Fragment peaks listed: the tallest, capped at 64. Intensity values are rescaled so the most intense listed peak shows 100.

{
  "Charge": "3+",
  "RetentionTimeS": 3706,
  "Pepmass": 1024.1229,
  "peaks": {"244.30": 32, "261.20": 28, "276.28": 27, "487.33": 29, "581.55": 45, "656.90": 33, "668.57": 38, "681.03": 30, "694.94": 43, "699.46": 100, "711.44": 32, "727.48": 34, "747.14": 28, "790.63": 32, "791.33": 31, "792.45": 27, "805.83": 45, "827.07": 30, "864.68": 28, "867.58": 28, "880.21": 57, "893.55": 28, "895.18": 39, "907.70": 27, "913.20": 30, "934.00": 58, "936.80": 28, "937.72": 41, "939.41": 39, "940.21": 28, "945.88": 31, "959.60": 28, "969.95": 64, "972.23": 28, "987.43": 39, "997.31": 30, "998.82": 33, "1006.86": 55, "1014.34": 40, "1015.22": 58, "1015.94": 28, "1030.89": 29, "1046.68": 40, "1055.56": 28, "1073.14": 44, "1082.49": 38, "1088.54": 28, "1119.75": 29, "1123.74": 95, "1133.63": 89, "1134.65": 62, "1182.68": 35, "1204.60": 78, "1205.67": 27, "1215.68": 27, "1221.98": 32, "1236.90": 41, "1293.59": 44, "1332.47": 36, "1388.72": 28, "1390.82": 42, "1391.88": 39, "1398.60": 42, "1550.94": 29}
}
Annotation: y4 487.33, y4²⁺ 244.30, y6 +PD 699.46, y8 +FL 959.60, y9 +S 1046.68, y10 +S 1133.63, y11 +A 1204.60, y12 +W 1390.82, y17²⁺ 1006.86, y19²⁺ +PH 1123.74, y24²⁺ 1398.60, b3 +GAM(+15.99) 276.28, b12 1293.59, b13²⁺ +C(+57.02) 727.48, b14²⁺ +Q 791.33, b16²⁺ +VW 934.00, y10 13C 1134.65, y11 13C 1205.67, y12 13C 1391.88
Shortlist:
#1 GAM(+15.99)MGC(+57.02)SNPHPHC(+57.02)QVWASSFLPDIAQR	favoured
#2 GAMM(+15.99)GC(+57.02)SNPHPHC(+57.02)QVWASSFLPDIAQR	outside chance
The fragments leave the site open.
Neutral mass: 3069.347 Da

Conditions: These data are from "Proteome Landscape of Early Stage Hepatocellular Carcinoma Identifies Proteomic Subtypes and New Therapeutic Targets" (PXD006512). The sample under study is from Homo sapiens. Cleavage enzyme: trypsin. The measurements used Orbitrap Fusion as the mass spectrometer and HCD for fragmentation. MS2 resolution: low (0.5 m/z tolerance).